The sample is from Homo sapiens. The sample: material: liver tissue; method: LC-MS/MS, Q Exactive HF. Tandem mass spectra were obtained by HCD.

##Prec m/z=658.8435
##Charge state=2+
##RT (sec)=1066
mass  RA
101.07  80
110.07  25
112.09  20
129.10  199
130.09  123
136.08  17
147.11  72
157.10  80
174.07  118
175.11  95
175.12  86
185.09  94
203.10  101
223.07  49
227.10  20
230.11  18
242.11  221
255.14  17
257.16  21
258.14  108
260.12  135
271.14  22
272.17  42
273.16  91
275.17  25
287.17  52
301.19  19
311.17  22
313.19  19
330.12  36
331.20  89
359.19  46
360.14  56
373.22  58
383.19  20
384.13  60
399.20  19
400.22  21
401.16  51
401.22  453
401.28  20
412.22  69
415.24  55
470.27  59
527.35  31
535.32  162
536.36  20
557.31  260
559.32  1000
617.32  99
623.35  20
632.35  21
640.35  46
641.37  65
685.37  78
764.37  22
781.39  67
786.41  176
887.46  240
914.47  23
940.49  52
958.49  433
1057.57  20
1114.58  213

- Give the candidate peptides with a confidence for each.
  1) TTGVATTQSPTPR (confidence 0.99)

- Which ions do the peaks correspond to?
  y9+ = 958.49, y5+ = 557.31, y8+ = 887.46, b3-H2O+ = 242.11, y11+ = 1114.58, internal-GV-CO = 129.10, y7+ = 786.41, b3+ = 260.12, internal-TGV = 258.14, b2+ = 203.10, a2+ = 175.11, b2-H2O+ = 185.09, a4+ = 331.20, y1+ = 175.12, internal-GV = 157.10, Imm-Q = 101.07, y6+ = 685.37, b5-H2O+ = 412.22, y4+ = 470.27, y3+ = 373.22, y9-H2O+ = 940.49, b4+ = 359.19, y2+ = 272.17, internal-SPTP = 383.19, Imm-R-NH3 = 112.09, y10+ = 1057.57, internal-TQ = 230.11, y2-NH3+ = 255.14